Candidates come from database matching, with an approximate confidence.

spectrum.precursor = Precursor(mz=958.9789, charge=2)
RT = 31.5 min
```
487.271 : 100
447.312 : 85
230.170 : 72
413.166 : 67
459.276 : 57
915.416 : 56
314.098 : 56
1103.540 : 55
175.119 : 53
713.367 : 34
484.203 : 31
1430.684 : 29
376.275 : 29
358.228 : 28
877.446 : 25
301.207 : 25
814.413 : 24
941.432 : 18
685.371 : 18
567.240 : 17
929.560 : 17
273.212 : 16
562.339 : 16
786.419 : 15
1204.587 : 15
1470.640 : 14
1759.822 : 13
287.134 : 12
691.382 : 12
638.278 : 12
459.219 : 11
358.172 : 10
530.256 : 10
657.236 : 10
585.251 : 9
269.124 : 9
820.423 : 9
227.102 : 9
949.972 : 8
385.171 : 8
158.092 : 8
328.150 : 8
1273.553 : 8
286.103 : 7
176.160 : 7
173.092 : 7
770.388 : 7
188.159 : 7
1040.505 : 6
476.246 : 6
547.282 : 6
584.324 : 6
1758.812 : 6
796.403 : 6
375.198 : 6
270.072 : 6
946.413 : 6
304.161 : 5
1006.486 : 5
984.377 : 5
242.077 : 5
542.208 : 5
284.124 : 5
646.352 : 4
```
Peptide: [TMT6plex]-AGEPETPEGEEDAK[TMT6plex]
Confidence in the match: very strong, 99%
Could also be: n/a
Modifications: a TMT 6/10/11-plex tag on the N-terminus and a TMT 6/10/11-plex tag on K14; Elemental formula: C75[13C]8H131N17[15N]2O32; Calculated monoisotopic mass: 1915.9417 Da; Precursor error: +0.8 ppm; Intensity explained: 65%; Cleavages seen: 13 of 13; Measured neutral mass: 1915.943 Da; Order not shown by the fragments: none
Annotated peaks: internal EP (227.102), cleaved tag (230.170), a1 (273.212), internal GEP (284.124), b1 (301.207), internal PET (328.150), b2 (358.228), y1 (376.275), internal TPEG (385.171), internal GEPE (413.166), y2 (447.312), a3 (459.276), b3 (487.271), internal PEGEE (542.208), y3 (562.339), b4 (584.324), internal PEGEED (657.236), a5 (685.371), y4 (691.382), b5 (713.367), a6 (786.419), b6-18 (796.403), b6 (814.413), y5 (820.423), y6 (877.446), prec-18^2 (949.972), y7 (1006.486), b8 (1040.505), y8 (1103.540), y9 (1204.587), y11 (1430.684), b12 (1470.640)

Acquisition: The sample under study is from Drosophila melanogaster. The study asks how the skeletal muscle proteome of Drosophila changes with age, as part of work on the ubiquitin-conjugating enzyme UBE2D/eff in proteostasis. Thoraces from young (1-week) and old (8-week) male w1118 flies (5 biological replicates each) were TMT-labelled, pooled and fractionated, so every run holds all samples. Conditions of this sample: run type: fraction series; strain: w1118; material: thorax (skeletal muscle), male; mixed conditions: age 1 week and 8 weeks; fraction: 9. Proteins were proteolysed with trypsin. Spectra were recorded on Orbitrap Fusion using HCD fragmentation.